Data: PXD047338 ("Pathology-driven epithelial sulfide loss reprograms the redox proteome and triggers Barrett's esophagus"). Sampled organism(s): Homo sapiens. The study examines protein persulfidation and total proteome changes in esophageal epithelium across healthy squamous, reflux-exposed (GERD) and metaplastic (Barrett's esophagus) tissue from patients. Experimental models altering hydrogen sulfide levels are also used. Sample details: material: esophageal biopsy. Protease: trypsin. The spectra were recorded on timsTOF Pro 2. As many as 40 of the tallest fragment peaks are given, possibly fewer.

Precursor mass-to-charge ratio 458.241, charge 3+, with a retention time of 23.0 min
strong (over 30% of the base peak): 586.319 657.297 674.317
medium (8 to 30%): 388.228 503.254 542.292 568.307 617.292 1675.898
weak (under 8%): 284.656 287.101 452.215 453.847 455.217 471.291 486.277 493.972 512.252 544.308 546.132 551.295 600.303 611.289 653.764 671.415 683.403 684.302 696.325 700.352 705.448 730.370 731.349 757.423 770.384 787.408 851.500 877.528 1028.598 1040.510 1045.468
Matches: {"KQLDTLGNDK[Formyl]GR": 0.40}
Measured neutral mass: 1371.701 Da
Fragment matches:
- 388.228: y(3)
- 503.254: y(4)
- 617.292: y(5)
- 674.317: y(6)
- 787.408: y(7)
- 586.319: b(5)
- 657.297: y(6)-NH3
- 770.384: y(7)-NH3
- 568.307: b(5)-H2O
- 284.656: b(5)-H2O^2